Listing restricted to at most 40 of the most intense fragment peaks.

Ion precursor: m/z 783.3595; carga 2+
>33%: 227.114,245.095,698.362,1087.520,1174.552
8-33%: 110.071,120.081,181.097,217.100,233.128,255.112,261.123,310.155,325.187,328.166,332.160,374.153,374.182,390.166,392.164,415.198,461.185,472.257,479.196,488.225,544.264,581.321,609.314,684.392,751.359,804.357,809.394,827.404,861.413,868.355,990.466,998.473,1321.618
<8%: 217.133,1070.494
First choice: M(+15.99)PFSPYEPLNFHA, very strong
Modifications: oxidation on M1 | Precursor error: +1.5 ppm | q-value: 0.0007 | From protein: Clusterin (CLU, P10909)
Peaks accounted for:
- imm(H), 110.071
- imm(F), 120.081
- b_2-CH4SO, 181.097
- a_2, 217.100
- y_2, 227.114
- PY-CO internal, 233.128
- b_2, 245.095
- PY internal, 261.123
- PLN internal, 325.187
- b_3-CH4SO, 328.166
- PFS internal, 332.160
- b_3-H2O, 374.153
- y_3, 374.182
- PYE internal, 390.166
- b_3, 392.164
- b_4-CH4SO, 415.198
- b_4-H2O, 461.185
- PLNF internal, 472.257
- b_4, 479.196
- y_4, 488.225
- y_9^2, 544.264
- PLNFH internal, 609.314
- y_6, 698.362
- precursor-CH4SO^2, 751.359
- b_7-CH4SO, 804.357
- y_7-H2O, 809.394
- y_7, 827.404
- b_7, 868.355
- y_8, 990.466
- y_9-NH3, 1070.494
- y_9, 1087.520
- y_10, 1174.552
- y_11, 1321.618

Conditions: Derived from Homo sapiens. Measurement was carried out with no protease digestion. Acquired on Orbitrap Fusion Lumos with HCD.